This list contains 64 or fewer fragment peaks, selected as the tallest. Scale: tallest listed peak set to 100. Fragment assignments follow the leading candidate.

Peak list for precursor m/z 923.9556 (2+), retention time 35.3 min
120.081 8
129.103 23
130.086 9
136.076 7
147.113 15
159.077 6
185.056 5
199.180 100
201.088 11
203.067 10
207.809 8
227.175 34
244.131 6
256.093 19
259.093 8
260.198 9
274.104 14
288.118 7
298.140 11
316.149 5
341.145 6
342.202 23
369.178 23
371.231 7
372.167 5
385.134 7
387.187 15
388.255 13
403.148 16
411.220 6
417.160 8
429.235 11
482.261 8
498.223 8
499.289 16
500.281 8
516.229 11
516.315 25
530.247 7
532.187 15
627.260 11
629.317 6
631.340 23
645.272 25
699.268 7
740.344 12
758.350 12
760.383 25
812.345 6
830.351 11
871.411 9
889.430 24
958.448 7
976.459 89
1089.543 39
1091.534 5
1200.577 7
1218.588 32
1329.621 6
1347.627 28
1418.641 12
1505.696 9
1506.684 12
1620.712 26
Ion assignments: y1-H2O+ at 129.103, y1-NH3+ at 130.086, y1+ at 147.113, SA internal at 159.077, DS-H2O internal at 185.056, a2+ at 199.180, AE internal at 201.088, DS internal at 203.067, b2+ at 227.175, DSA-H2O internal at 256.093, EE internal at 259.093, y2+ at 260.198, DSA internal at 274.104, SAE internal at 288.118, IDS-H2O internal at 298.140, IDS internal at 316.149, b3+ at 342.202, y3-NH3+ at 371.231, IDSA internal at 387.187, y3+ at 388.255, DSAE internal at 403.148, b4-H2O+ at 411.220, SAEE internal at 417.160, b4+ at 429.235, b5-H2O+ at 482.261, y4-NH3+ at 499.289, y4+ at 516.315, b6+ at 629.317, y5+ at 631.340, b7-H2O+ at 740.344, b7+ at 758.350, y6+ at 760.383, y7-H2O+ at 871.411, y7+ at 889.430, y8-H2O+ at 958.448, y8+ at 976.459, y9+ at 1089.543, y10-H2O+ at 1200.577, y10+ at 1218.588, y11-H2O+ at 1329.621, y11+ at 1347.627, y13+ at 1505.696, y14+ at 1620.712
Suggested sequence: IIDSAEELSEEDQQLK (0.99)
Chemical formula: C77H127N19O33
Calculated monoisotopic mass: 1845.8844 Da

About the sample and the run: Peptides were generated by digestion with trypsin. Mass spectrometer Q Exactive, fragmentation HCD.